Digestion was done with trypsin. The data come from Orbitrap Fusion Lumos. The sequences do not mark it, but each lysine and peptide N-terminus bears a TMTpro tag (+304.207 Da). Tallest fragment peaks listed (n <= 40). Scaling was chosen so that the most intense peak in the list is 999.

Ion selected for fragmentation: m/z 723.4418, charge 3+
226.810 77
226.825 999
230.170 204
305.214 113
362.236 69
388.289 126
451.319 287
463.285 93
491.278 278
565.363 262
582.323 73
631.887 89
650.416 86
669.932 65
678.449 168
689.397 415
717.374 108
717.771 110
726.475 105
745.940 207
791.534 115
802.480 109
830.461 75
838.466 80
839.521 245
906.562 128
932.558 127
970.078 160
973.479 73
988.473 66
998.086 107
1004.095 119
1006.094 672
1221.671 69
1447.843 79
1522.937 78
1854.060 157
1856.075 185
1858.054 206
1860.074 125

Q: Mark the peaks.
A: 689.40 -> b7²⁺, 451.32 -> y1, 491.28 -> b2, 565.36 -> y2, 839.52 -> y9²⁺, 745.94 -> b8²⁺, 678.45 -> y3, 906.56 -> y5, 791.53 -> y4, 305.21 -> tag ion, 717.77 -> p-NH3³⁺, 802.48 -> b9²⁺, 717.37 -> b4, 726.48 -> y7²⁺, 463.29 -> a2, 631.89 -> b6²⁺, 830.46 -> b5, 362.24 -> b1, 669.93 -> y6²⁺

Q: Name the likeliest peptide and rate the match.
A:
  GEPELKDIINK [99%]

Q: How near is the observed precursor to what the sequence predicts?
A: Error +0.1 ppm vs. calculated m/z 723.4417.

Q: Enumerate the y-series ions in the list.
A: y1, y2, y3, y4, y5, y6, y7 and y9.